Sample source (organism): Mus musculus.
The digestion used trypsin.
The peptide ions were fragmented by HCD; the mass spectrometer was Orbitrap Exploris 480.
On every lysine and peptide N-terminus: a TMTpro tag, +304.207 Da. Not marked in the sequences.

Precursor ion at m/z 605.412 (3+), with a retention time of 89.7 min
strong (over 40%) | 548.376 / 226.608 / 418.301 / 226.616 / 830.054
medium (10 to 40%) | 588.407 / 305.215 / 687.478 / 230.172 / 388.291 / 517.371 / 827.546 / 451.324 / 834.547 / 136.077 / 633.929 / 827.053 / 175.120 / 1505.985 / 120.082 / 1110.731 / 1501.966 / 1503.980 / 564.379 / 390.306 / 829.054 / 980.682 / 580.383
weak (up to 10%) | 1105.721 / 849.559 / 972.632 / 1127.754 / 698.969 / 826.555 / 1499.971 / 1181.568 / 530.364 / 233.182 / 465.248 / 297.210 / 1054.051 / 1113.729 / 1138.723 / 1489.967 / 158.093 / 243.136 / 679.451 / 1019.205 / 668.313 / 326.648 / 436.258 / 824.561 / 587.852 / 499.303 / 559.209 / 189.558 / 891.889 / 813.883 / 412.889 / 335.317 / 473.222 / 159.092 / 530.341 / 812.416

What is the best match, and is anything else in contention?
{"IVAVFKPK": 0.99}

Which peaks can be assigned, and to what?
120.082 = imm. F, 305.215 = intact tag, 390.306 = a1, 418.301 = b1, 451.324 = y1, 517.371 = b2, 530.364 = y2-H2O, 548.376 = y2, 564.379 = y4 2+, 588.407 = b3, 633.929 = b6 2+, 679.451 = int VFK, 687.478 = b4, 698.969 = y7 2+, 834.547 = b5, 980.682 = y3, 1110.731 = y4-NH3, 1127.754 = y4

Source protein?
Phosphatidylinositol 4-kinase type 2-alpha (Pi4k2a, Q2TBE6), residues 147 to 154.

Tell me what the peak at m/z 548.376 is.
m/z 548.376 represents y2, namely the last 2 residues (PK), charge 1+.